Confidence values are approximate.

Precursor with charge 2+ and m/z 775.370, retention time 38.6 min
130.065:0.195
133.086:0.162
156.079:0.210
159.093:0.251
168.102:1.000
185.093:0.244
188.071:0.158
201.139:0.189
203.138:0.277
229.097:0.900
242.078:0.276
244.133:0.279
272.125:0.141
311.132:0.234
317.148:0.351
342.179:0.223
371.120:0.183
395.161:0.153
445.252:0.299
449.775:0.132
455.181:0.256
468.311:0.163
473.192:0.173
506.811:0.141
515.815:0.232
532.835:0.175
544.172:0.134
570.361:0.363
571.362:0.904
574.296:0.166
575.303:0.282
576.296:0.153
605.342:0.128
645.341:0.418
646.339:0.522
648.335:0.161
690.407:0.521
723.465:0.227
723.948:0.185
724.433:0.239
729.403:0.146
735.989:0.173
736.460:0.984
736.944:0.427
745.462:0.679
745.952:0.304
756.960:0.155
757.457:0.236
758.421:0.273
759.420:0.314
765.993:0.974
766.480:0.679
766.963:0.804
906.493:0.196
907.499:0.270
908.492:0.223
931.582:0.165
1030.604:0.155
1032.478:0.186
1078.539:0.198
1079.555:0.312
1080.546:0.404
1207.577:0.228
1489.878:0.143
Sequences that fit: {"(+42.01)-AASGSGMAQKTWELA": 0.90}
Molecular formula: C66H104N18O23S
Monoisotopic mass: 1548.7242 Da
Cleavages seen: 5 of 14
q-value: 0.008
Labelled peaks: 244.133 a3, 203.138 y2, 455.181 b6-H2O, 159.093 immonium W, 185.093 b2, 311.132 b4-H2O, 1032.478 b11, 473.192 b6, 729.403 y6-H2O, 272.125 b3

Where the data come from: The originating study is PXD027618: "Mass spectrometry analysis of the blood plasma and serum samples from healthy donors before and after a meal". Sample origin: Homo sapiens. Experimental condition: material: blood serum; clinical group: healthy; extract: endogenous peptides (below 10 kDa ultrafiltrate, C18 desalted). Was there a digestion step? No, the peptides were measured without protease treatment. Measured on Q Exactive HF.